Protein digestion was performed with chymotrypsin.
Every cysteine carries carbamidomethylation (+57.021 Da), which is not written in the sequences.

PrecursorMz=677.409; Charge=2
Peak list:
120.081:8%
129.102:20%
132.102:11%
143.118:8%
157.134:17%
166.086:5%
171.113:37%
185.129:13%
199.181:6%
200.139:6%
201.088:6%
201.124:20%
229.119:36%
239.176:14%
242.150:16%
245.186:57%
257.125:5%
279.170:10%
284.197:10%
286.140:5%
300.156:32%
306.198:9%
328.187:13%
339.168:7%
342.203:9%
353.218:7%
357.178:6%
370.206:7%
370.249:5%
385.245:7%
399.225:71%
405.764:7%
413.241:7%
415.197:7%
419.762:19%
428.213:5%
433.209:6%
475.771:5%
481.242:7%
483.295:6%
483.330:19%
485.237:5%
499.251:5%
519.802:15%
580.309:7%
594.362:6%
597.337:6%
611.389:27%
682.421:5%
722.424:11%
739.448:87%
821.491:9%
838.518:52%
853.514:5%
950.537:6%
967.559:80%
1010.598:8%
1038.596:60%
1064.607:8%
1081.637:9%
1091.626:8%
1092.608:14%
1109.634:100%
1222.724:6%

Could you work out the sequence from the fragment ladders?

The precursor has m/z 677.409 and charge 2+, which gives a neutral mass of 1352.803 Da.

b ions in order from the N-terminus, measured from a proton (1.007):
b 370.249: +369.242 = an unread stretch
b 483.330: +113.081 = L/I
b 611.389: +128.059 = Q
b 739.448: +128.059 = Q
b 838.518: +99.070 = V
b 967.559: +129.041 = E
b 1038.596: +71.037 = A
b 1109.634: +71.038 = A
b 1222.724: +113.090 = L/I
Delta mass, final b ion to full peptide (MH+ minus water): 113.08 = L/I

So far the sequence reads <gap 369.242>LQQVEAALL, with masses in place of the unread parts. Mass does not tell L from I, so L stands for either.

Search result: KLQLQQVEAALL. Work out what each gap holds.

KLQ weighs 369.238, for the gap of 369.242.
The peptide's calculated mass is 1352.803 Da.

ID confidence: almost certain
Ions assigned:
| m/z | ion |
|---|---|
| 132.10 | y1 |
| 157.13 | int(AL-CO) |
| 185.13 | int(AL) |
| 201.09 | int(EA) |
| 201.12 | int(VE-CO) |
| 229.12 | int(VE) |
| 242.15 | int(LQ) |
| 245.19 | y2 |
| 257.13 | int(QQ) |
| 300.16 | int(VEA) |
| 339.17 | int(QVE-H2O) |
| 353.22 | b3-NH3 |
| 357.18 | int(QVE) |
| 370.25 | b3 |
| 419.76 | b7 2+ |
| 428.21 | int(QVEA) |
| 475.77 | b8-NH3 2+ |
| 483.30 | int(LQLQ) |
| 483.33 | b4 |
| 485.24 | int(QQVE) |
| 519.80 | b9 2+ |
| 594.36 | b5-NH3 |
| 611.39 | b5 |
| 722.42 | b6-NH3 |
| 739.45 | b6 |
| 821.49 | b7-NH3 |
| 838.52 | b7 |
| 950.54 | b8-NH3 |
| 967.56 | b8 |
| 1010.60 | a9 |
| 1038.60 | b9 |
| 1081.64 | a10 |
| 1091.63 | b10-H2O |
| 1092.61 | b10-NH3 |
| 1109.63 | b10 |
| 1222.72 | b11 |